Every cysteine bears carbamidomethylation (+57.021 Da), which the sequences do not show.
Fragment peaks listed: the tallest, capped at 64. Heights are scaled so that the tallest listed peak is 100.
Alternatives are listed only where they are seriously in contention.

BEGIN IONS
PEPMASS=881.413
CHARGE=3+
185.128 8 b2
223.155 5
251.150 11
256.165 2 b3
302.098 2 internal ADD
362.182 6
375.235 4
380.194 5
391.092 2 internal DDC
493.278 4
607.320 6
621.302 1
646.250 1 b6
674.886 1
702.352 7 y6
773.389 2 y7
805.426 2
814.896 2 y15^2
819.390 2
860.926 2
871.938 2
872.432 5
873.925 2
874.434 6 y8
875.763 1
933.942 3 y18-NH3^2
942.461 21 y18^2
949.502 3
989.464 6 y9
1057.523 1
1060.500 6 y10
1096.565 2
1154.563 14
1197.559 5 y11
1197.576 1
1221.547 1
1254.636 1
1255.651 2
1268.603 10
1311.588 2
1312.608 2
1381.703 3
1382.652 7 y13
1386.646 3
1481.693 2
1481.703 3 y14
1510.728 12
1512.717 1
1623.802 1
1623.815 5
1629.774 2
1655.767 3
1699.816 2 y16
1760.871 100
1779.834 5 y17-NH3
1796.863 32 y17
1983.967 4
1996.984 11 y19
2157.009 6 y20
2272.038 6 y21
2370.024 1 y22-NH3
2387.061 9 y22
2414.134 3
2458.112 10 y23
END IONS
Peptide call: AIADDCLSPAFVANHADTAPNSTQR
P(correct): 99%
Also possible: n/a
Modified residues: only the fixed ones
Formula: C110H172N34O40S
Calculated monoisotopic mass: 2641.2191 Da
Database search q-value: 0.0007
Precursor neutral mass: 2641.217 Da
Residues the ladder does not order: A1-I2, A13-N14, P20-R25

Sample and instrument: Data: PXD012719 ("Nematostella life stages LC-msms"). Sampled organism(s): Nematostella vectensis. Cleaved with trypsin. The experiment used Q Exactive as its mass spectrometer. Note that fragments of known charge are reported as if singly charged.